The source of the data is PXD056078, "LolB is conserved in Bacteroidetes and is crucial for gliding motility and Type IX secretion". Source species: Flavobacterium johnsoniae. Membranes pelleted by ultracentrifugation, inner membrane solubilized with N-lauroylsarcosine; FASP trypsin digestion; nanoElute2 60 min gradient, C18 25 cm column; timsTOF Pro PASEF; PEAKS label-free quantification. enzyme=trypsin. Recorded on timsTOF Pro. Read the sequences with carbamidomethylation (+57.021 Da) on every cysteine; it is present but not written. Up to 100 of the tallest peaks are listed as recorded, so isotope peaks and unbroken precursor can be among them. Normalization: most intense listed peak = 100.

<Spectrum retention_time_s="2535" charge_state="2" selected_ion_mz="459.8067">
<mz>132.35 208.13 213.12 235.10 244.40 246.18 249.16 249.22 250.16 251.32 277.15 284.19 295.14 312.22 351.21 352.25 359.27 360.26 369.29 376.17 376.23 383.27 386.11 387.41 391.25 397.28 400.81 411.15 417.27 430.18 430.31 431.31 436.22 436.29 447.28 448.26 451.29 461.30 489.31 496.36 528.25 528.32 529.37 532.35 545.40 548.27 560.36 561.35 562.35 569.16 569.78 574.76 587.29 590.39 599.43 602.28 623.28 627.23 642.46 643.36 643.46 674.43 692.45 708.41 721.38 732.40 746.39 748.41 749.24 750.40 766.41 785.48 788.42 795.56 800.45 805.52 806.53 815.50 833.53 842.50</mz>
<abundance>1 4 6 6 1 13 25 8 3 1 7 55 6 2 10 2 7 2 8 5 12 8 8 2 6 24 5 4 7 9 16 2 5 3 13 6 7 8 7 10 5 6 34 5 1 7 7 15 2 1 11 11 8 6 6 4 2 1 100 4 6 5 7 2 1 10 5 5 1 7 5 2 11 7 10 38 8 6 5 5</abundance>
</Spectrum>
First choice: LYLVAIVK (very high)
PTMs: none
Calculated monoisotopic mass: 917.5950 Da
Precursor error: +4.2 ppm
Share of listed intensity explained: 42%
Bonds covered: 6 of 7
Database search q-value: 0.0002
Residues whose order the peaks leave open: V7-K8
Peak identities: 246.18 y2+, 249.16 a2+, 359.27 y3+, 376.23 internal YLV, 383.27 internal VAIV, 397.28 internal LVAI, 430.31 y4+, 431.31 y4+ 13C, 451.29 prec-NH3++, 489.31 b4+, 529.37 y5+, 642.46 y6+, 805.52 y7+, 806.53 y7+ 13C